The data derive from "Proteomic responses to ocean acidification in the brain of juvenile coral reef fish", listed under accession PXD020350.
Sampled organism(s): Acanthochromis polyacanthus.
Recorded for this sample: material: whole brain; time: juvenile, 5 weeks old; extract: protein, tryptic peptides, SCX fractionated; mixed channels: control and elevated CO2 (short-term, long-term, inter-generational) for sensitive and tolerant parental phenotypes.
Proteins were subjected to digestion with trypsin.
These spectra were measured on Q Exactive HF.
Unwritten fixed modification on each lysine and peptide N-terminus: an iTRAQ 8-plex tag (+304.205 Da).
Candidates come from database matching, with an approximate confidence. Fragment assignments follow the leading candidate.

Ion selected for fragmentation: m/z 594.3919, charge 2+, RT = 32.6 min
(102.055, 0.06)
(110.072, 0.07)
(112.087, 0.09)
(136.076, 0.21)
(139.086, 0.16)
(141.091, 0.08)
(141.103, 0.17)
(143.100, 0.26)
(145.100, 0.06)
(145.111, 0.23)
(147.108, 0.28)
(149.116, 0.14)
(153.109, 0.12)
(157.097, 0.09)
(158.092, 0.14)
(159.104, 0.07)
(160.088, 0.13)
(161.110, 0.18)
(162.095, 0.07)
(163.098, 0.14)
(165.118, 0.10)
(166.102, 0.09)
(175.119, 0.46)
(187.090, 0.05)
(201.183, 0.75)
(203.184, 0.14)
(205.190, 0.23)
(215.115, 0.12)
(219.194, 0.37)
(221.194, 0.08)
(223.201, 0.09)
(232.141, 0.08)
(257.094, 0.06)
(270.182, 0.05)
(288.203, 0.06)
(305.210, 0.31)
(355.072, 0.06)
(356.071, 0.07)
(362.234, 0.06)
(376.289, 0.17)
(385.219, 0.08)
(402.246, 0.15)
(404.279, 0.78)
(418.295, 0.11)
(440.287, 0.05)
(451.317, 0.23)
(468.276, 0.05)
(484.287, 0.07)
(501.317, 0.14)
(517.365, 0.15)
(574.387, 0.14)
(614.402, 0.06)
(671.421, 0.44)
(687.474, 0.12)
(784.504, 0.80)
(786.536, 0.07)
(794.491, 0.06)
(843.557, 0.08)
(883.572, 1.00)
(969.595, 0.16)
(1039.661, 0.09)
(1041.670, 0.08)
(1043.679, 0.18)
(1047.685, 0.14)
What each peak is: 112.087 -> imm(R-NH3); 158.092 -> y1-NH3; 175.119 -> y1; 215.115 -> y2-NH3; 232.141 -> y2; 270.182 -> int. GIV; 305.210 -> tag ion; 376.289 -> a1; 385.219 -> y4-NH3; 402.246 -> y4; 404.279 -> b1; 484.287 -> y5-NH3; 501.317 -> y5; 517.365 -> b2; 574.387 -> b3; 614.402 -> y6; 671.421 -> y7; 687.474 -> b4; 784.504 -> y8; 786.536 -> b5; 843.557 -> b6
Top hit: VLGIVGLGR
Certainty: 99%
Modifications: only the fixed ones | Share of listed intensity explained: 39% | Organism: Acanthochromis polyacanthus | Residues whose order the peaks leave open: none